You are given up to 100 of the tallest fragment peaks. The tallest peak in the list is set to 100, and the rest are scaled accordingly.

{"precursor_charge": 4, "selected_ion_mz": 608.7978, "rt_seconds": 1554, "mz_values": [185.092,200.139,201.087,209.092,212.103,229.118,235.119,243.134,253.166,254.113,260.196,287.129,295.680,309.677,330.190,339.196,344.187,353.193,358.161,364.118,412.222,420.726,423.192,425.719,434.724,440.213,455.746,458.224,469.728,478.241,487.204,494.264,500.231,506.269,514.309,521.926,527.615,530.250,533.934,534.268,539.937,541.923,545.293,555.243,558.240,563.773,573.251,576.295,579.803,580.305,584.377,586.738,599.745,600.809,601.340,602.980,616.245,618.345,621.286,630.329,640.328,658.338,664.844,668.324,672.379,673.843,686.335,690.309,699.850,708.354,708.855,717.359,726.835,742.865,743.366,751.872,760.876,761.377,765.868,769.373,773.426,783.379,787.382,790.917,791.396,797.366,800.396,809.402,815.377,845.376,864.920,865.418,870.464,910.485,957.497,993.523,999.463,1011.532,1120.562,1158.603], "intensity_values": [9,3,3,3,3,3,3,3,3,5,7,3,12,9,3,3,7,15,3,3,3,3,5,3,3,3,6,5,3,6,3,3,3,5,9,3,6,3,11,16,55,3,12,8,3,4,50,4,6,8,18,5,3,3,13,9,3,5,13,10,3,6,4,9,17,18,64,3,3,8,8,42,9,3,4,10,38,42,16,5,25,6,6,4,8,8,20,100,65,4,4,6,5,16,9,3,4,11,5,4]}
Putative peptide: KAEEDLEPSSSTFTHTASPNKR, probability 99%
Calculated mass: 2431.1615 Da
Error: +0.2 ppm
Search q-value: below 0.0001
Measured neutral mass: 2431.162 Da
Explained peaks:
185.092: int(PS)
200.139: b2
201.087: int(AE)
212.103: int(PN)
229.118: int(DL)
243.134: int(LE)
287.129: b5^2+
358.161: int(EDL)
440.213: b4-18
455.746: y8^2+
458.224: b4
487.204: int(EEDL)
500.231: b9^2+
506.269: y9^2+
514.309: y4
539.937: y15^3+
555.243: b5-18
573.251: b5
579.803: y10^2+
580.305: y10^2+ isotope
601.340: y5
630.329: y11^2+
658.338: a6
664.844: y12-18^2+
668.324: b6-18
672.379: y6
673.843: y12^2+
686.335: b6
708.354: y13-18^2+
708.855: y13-18^2+ isotope
717.359: y13^2+
751.872: y14-18^2+
760.876: y14^2+
761.377: y14^2+ isotope
773.426: y7
787.382: a7
797.366: b7-18
800.396: y15-18^2+
809.402: y15^2+
815.377: b7
864.920: y16-18^2+
865.418: y16-18^2+ isotope
910.485: y8
993.523: y9-18
999.463: b9
1011.532: y9
1158.603: y10

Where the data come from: Taxonomy: Thermochaetoides thermophila. Sample conditions: material: purified mitochondrial complex I. Proteolysis: trypsin. The mass spectrometer used was Orbitrap Fusion Lumos, with HCD as the fragmentation method.